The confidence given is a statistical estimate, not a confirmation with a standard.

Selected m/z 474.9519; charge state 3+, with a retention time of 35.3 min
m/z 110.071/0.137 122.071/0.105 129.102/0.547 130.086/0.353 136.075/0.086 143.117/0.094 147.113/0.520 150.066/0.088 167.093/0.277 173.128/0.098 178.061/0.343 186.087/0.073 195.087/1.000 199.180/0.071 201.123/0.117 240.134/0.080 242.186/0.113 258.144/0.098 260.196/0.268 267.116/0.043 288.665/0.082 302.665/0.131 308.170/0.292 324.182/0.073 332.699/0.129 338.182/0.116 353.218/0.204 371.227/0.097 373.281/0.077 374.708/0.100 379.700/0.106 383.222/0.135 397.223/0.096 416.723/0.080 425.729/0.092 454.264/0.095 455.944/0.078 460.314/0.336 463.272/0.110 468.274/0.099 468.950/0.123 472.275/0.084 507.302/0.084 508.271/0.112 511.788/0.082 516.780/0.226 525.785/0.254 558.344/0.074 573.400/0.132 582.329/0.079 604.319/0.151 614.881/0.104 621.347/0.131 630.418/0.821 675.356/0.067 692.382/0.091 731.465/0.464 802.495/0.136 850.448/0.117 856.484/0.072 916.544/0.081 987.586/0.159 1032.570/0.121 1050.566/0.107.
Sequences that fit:
1) GHLKANATGISLIK (99%)
Molecular formula: C63H111N19O18 | Monoisotopic mass: 1421.8354 Da | Error: -1.1 ppm | Matched intensity: 79% | Source protein: Glycerol-3-phosphate dehydrogenase [NAD(+)], cytoplasmic (GPD1, P21695) | Residues: 107-120 | Observed mass: 1421.834 Da
Explained peaks: 110.071 is imm(H); 129.102 is y1-H2O; 130.086 is y1-NH3; 147.113 is y1; 167.093 is a2; 173.128 is internal-IS-CO; 186.087 is internal-AN; 195.087 is b2; 201.123 is internal-IS; 240.134 is internal-GIS-H2O; 242.186 is y2-H2O; 258.144 is internal-GIS; 260.196 is y2; 302.665 is b6-NH3 2+; 308.170 is b3; 338.182 is b7-NH3 2+; 371.227 is internal-GISL; 373.281 is y3; 397.223 is b8 2+; 416.723 is b9-H2O 2+; 425.729 is b9 2+; 455.944 is y13 3+; 460.314 is y4; 468.950 is precursor-H2O 3+; 507.302 is b5; 516.780 is b11-H2O 2+; 525.785 is b11 2+; 558.344 is y11 2+; 573.400 is y5; 582.329 is b12 2+; 604.319 is b6-NH3; 614.881 is y12 2+; 621.347 is b6; 630.418 is y6; 675.356 is b7-NH3; 692.382 is b7; 731.465 is y7; 802.495 is y8; 850.448 is b9; 916.544 is y9; 987.586 is y10; 1032.570 is b11-H2O; 1050.566 is b11

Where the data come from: This sample is of Homo sapiens origin. Proteolytic enzyme: trypsin. These are HCD spectra.